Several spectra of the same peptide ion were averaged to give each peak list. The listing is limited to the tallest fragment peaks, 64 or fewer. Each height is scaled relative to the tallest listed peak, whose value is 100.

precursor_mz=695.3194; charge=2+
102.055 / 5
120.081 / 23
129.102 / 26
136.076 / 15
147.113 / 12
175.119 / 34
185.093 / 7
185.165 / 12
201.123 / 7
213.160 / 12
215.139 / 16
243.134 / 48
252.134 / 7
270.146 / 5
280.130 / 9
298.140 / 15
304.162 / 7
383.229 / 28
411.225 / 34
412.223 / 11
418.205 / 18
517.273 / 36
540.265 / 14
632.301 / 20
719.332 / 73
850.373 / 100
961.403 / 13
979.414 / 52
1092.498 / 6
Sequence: Q(pyro)SVLEMSDVNER, 99%
Modified residues: cyclisation to pyroglutamate on Q1
Monoisotopic mass: 1388.6242 Da
Intensity explained: 85%
Species: Escherichia coli
Stretches of unproven order: Q1-V3
Peak assignments: E immonium at 102.055 | y1 at 175.119 | int. VL-CO at 185.165 | int. VL at 213.160 | int. LE-CO at 215.139 | int. LE at 243.134 | a3 at 270.146 | b3-H2O at 280.130 | b3 at 298.140 | y2 at 304.162 | a4 at 383.229 | b4 at 411.225 | b4 M+1 at 412.223 | y3 at 418.205 | y4 at 517.273 | b5 at 540.265 | y5 at 632.301 | y6 at 719.332 | y7 at 850.373 | y8-H2O at 961.403 | y8 at 979.414 | y9 at 1092.498

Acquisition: The sample under study is from Escherichia coli. MS2 fragmentation method: HCD.